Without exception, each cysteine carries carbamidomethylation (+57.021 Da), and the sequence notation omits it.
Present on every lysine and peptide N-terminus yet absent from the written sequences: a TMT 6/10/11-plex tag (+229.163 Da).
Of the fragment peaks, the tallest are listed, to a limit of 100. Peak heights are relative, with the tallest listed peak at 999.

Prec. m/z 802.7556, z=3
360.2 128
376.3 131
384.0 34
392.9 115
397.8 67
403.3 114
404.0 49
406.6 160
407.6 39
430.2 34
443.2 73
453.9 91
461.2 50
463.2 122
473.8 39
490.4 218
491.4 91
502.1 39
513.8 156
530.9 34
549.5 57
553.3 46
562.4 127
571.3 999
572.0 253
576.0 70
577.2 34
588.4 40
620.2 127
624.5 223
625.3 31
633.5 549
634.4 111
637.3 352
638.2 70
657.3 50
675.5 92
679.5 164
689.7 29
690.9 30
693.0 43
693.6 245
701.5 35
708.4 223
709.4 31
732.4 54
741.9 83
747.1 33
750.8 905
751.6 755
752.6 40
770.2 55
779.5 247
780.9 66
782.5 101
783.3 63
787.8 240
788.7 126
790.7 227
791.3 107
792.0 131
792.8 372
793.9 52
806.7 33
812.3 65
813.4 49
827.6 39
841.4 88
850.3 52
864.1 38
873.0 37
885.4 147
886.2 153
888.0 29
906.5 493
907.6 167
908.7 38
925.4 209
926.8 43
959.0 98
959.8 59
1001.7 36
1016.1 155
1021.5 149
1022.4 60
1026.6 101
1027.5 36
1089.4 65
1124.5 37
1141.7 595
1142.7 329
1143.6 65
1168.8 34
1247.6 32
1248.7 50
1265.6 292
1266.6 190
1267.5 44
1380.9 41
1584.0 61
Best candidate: PNFSHLTDPFDTPAFNK - near certain, 99%
Modifications: only the fixed ones; Elemental formula: C106[13C]8H166N24[15N]2O31; Precursor mass error: +1.2 ppm; Organism: Mus musculus; Precursor neutral mass: 2405.245 Da
Ion assignments: {"y1": 376.3, "y2": 490.4, "y3": 637.3, "y4": 708.4, "y5++": 403.3, "y6": 906.5, "y6++": 453.9, "y7": 1021.5, "y9": 1265.6, "y9++": 633.5, "y10++": 690.9, "b3": 588.4, "b6": 925.4, "b6++": 463.2, "b7": 1026.6, "b7++": 513.8, "b8": 1141.7, "b8++": 571.3, "b9++": 620.2, "b10++": 693.6, "b11++": 750.8, "b14++": 885.4, "b15++": 959.0, "b16++": 1016.1, "y9-H2O": 1247.6, "y9-H2O++": 624.5, "b8-NH3": 1124.5, "b8-H2O++": 562.4, "b13-NH3++ or b13-H2O++": 841.4, "y2 13C": 491.4, "y3 13C": 638.2, "y4 13C": 709.4, "y6 13C": 907.6, "y7 13C": 1022.4, "b7 13C": 1027.5, "b8 13C": 1142.7, "y9 13C": 1266.6}

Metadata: The study covers Homo sapiens and Mus musculus. The sample: material: sorted blood reticulocytes; method: TMT multiplexed, SPS-MS3 with FAIMS; fraction: BPRP fraction 12. Digestion: trypsin. Fragmented using CID. Fragment tolerance: 0.5 m/z.